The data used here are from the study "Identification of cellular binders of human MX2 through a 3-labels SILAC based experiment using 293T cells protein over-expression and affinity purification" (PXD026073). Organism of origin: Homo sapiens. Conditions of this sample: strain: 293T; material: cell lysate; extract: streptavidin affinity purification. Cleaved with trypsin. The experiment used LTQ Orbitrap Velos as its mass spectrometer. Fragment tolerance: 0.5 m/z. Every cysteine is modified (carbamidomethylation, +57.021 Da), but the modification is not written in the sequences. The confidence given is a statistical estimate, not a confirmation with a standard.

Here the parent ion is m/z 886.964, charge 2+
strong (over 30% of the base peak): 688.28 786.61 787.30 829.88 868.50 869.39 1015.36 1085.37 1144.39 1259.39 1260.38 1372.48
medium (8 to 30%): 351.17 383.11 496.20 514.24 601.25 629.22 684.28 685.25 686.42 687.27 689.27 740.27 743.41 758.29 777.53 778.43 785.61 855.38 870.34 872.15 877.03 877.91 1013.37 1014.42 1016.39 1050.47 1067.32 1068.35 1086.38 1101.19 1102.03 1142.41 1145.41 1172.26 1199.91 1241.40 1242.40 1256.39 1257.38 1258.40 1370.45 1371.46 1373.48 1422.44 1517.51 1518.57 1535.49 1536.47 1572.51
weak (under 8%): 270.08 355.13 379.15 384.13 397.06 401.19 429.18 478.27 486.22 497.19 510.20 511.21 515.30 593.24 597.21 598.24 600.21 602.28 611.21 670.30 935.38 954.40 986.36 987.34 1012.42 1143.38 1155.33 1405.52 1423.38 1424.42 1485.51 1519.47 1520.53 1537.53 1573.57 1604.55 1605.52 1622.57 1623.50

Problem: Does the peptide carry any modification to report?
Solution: Yes, report a SILAC label on K16.

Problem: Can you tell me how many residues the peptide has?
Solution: 16 residues.

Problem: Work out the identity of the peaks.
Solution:
y3	351.17
y5	601.25
y6	688.28
y7	787.30
y9	1015.36
y10	1144.39
y11	1259.39
y12	1372.48
y13	1485.51
y13++	743.41
y14	1572.51
y14++	786.61
b4	401.19
b6	629.22
b7	758.29
b8	872.15
b9	986.36
b10	1085.37
b11	1172.26
b13	1422.44
b14	1535.49
b15	1622.57
y6-H2O	670.30
b3-H2O	270.08
b4-H2O	383.11
b6-H2O	611.21
b7-H2O	740.27
b8-NH3	855.38
b10-H2O	1067.32
b10-NH3	1068.35
b11-NH3	1155.33
b13-NH3	1405.52
b14-H2O	1517.51
b14-NH3	1518.57
b15-H2O	1604.55
a5	486.22
b5-H2O or y4-H2O	496.20
y4 or b5	514.24
b12-H2O or y11-H2O	1241.40
b4-H2O iso1	384.13
y5 iso1	602.28
y6 iso1	689.27
b9 iso1	987.34
y9 iso1	1016.39
b10 iso1	1086.38
y10 iso1	1145.41
y11 iso1	1260.38
y12 iso1	1373.48
b13 iso1	1423.38
b14-NH3 iso1	1519.47
b14 iso1	1536.47
y14 iso1	1573.57
b15 iso1	1623.50

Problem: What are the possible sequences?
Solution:
1. TVSLLDENNVSSYLSK(+4): very strong

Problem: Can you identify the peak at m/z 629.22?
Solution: At m/z 629.22: b6, corresponding to the first 6 residues (TVSLLD), charge 1+.

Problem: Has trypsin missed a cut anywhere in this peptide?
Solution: Zero.

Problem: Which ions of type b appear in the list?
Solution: b4, b6, b7, b8, b9, b10, b11, b13, b14 and b15.